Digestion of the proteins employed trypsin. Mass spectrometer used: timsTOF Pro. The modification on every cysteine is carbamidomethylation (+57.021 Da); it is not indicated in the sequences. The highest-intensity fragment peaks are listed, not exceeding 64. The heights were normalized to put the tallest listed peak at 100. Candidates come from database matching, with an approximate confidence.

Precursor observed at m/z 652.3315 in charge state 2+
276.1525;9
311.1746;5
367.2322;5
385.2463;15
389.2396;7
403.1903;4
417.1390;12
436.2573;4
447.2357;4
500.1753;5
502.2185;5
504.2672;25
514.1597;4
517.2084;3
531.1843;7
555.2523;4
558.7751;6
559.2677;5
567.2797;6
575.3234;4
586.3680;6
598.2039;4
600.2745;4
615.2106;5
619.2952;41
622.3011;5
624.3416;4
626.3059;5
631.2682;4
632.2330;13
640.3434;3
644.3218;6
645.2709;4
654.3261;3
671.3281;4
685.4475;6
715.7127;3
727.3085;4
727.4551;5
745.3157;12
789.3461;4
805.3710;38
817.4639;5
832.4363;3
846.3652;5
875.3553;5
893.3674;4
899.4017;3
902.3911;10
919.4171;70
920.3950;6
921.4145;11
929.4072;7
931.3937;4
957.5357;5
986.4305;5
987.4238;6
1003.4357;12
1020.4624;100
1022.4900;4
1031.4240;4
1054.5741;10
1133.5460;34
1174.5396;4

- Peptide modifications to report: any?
  Nope.

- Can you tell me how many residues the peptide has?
  It contains 11 residues.

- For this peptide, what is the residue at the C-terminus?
  The residue is lysine (K).

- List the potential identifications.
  {"GIITNWDDIEK": "secure"}

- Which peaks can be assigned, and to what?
  y2 276.1525
y3 389.2396
y4 504.2672
y5 619.2952
y6 805.3710
y6 2+ 403.1903
y7 919.4171
y8 1020.4624
y9 1133.5460
y9 2+ 567.2797
b4 385.2463
y7-NH3 902.3911
y8-NH3 1003.4357
y8-NH3 2+ 502.2185
b4-H2O 367.2322
internal WDD 417.1390
internal TNWD 517.2084
internal NWDD 531.1843